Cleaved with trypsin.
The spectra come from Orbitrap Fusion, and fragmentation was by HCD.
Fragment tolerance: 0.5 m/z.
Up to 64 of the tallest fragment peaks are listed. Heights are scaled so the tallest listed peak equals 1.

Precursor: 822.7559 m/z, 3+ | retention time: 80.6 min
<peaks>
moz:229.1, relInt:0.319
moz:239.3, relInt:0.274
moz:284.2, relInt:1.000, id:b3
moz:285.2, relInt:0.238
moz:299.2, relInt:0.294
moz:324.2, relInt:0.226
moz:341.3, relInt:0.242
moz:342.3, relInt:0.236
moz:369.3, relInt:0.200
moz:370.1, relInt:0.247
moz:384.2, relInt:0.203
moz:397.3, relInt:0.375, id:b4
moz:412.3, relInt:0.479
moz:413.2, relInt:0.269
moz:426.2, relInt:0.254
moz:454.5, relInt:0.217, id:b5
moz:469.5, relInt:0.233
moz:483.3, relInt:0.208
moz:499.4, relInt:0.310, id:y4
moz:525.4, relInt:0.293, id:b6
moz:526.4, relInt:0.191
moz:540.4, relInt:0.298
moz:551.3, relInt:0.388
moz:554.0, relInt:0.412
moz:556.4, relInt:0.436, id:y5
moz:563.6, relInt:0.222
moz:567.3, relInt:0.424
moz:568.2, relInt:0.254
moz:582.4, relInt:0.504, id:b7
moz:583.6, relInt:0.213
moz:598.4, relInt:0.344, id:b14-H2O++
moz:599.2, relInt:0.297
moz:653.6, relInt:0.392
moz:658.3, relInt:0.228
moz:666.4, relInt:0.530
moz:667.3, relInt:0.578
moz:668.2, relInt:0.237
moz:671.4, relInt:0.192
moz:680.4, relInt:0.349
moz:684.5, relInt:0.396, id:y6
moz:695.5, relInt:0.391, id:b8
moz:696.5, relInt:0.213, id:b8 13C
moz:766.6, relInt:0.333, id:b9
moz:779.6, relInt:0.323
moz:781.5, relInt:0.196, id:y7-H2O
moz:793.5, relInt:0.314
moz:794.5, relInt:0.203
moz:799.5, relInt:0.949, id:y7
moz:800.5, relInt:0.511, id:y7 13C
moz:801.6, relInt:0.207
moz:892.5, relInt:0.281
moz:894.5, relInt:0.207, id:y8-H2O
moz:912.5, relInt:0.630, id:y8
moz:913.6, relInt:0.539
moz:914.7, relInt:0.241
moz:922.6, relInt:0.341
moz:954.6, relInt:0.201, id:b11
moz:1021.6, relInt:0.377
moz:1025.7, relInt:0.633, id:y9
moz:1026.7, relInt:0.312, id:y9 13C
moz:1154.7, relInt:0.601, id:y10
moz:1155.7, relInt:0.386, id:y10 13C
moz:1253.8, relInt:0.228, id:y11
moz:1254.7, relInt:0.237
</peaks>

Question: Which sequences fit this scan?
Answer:
- VAIIGAGLAGMSTAVELLDQGHEVD (secure)

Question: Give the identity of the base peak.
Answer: The signal at m/z 284.2 corresponds to b3, namely the first 3 residues (VAI), charge 1+.